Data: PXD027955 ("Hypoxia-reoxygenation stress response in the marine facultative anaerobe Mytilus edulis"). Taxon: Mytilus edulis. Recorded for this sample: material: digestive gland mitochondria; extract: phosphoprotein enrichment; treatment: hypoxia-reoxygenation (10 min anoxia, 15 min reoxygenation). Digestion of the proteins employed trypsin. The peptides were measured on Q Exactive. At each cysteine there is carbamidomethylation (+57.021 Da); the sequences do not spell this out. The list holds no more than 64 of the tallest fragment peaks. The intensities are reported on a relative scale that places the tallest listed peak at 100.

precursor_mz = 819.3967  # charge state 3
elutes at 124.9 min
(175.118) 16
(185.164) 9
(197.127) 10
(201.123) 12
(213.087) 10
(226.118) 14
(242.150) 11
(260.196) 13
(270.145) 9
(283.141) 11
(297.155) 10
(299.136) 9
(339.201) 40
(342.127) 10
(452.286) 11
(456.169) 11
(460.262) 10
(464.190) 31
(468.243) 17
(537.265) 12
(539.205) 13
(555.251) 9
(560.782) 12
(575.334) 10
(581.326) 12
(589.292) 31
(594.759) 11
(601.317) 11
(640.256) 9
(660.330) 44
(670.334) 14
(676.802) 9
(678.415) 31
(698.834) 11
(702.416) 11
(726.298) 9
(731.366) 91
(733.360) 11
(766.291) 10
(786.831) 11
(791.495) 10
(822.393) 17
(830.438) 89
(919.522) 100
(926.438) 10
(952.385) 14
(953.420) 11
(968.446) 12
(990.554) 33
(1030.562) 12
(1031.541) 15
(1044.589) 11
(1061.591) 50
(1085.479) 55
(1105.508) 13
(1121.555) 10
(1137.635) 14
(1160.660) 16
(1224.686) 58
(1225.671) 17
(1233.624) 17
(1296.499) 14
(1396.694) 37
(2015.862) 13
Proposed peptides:
  IGCACGFWGDTAVAAPQLIYGTK (highly likely, 90%)
Modified residues: only the fixed ones
Chemical formula: C110H166N28O32S2
Precursor error: +0.7 ppm
Explained intensity: 26%
Backbone bonds with an ion: 7 of 22
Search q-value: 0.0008
Neutral mass: 2455.168 Da
Ion assignments:
242.150: internal-AVA
297.155: internal-APQ
339.201: internal-PQL
452.286: internal-PQLI
460.262: y8++
468.243: y4
581.326: y5
766.291: b7
919.522: y8
990.554: y9
1061.591: y10
1160.660: y11
1296.499: b12